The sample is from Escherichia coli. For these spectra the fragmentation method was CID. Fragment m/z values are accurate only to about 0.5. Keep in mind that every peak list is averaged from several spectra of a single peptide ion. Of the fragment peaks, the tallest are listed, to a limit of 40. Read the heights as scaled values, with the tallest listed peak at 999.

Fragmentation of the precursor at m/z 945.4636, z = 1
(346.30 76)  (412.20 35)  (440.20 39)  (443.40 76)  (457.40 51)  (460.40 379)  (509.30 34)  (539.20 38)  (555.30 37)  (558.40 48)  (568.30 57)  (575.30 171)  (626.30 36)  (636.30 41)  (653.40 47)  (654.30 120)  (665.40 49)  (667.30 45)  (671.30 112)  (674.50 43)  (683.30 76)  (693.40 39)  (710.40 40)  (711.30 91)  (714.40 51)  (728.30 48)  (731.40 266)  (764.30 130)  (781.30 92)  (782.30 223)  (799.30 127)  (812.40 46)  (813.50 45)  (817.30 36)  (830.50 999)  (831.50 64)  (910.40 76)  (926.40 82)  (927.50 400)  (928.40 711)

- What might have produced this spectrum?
  DVGVDNAGAK
ID confidence: 99%
Close rivals: nothing close

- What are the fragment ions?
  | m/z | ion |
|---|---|
| 460.40 | y5 |
| 575.30 | y6 |
| 671.30 | b7 |
| 731.40 | y8 |
| 781.30 | b9-H2O |
| 799.30 | b9 |
| 830.50 | y9 |
| 831.50 | y9 isotope |
| 927.50 | parent-H2O |
| 928.40 | parent-NH3 |

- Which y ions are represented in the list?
  y5, y6, y8 and y9.

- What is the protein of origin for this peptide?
  Maltose/maltodextrin-binding periplasmic protein (malE, P0AEX9), residues 206 to 215.

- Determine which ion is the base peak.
  You are looking at y9 at m/z 830.50, which corresponds to the last 9 residues (VGVDNAGAK), charge 1+.

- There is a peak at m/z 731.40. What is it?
  The peak at m/z 731.40 belongs to y8, i.e. the last 8 residues (GVDNAGAK), charge 1+.